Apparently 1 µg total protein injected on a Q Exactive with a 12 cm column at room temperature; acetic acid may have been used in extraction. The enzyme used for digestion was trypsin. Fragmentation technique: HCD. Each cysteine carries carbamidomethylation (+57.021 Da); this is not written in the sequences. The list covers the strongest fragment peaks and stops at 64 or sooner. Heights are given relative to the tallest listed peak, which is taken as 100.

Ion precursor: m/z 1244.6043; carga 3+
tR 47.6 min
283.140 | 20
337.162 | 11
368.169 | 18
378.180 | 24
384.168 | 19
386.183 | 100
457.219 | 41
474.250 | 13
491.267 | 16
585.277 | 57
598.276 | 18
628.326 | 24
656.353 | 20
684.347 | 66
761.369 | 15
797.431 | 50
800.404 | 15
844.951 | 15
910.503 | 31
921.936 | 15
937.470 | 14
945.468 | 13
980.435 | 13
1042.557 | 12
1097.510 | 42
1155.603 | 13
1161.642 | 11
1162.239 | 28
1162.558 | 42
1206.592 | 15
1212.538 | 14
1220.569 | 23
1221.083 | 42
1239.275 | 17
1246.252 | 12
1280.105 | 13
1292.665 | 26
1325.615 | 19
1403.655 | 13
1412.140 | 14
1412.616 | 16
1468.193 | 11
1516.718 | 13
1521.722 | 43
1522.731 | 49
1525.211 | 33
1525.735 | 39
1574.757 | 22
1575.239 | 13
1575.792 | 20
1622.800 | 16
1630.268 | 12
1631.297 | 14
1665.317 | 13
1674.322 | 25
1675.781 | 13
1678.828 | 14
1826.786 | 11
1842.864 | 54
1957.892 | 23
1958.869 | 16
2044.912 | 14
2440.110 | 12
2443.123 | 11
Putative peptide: TFHAQVIIMNHPGQISN[Deamidated]GYTPVLDCHTAHIACK
Confidence in the match: 98%
Error: +2.8 ppm
Cleavages seen: 21 of 32
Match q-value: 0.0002
Observed mass: 3730.791 Da
Order not fixed by the main ion series: T1-H3, M9-N10, P12-I15, G18-Y19, P21-V22, T27-A28, A31-K33
Assigned peaks: [(378.180, "y3+"), (491.267, "y4+"), (628.326, "y5+"), (800.404, "y7+"), (937.470, "y8+"), (1097.510, "y9+"), (1212.538, "y10+"), (1325.615, "y11+"), (1521.722, "y13+"), (761.369, "y13++"), (1622.800, "y14+"), (1842.864, "y16+"), (921.936, "y16++"), (1957.892, "y17+"), (2044.912, "y18+"), (2440.110, "y22+"), (1220.569, "y22++"), (1468.193, "y26++"), (386.183, "b3+"), (457.219, "b4+"), (585.277, "b5+"), (684.347, "b6+"), (797.431, "b7+"), (910.503, "b8+"), (1155.603, "b10+"), (1292.665, "b11+"), (945.468, "b17++"), (1280.105, "y23-H2O++"), (1665.317, "y30-NH3++"), (368.169, "b3-H2O+"), (656.353, "a6+"), (283.140, "internal PGQ"), (337.162, "internal HAQ"), (1522.731, "y13+ M+1")]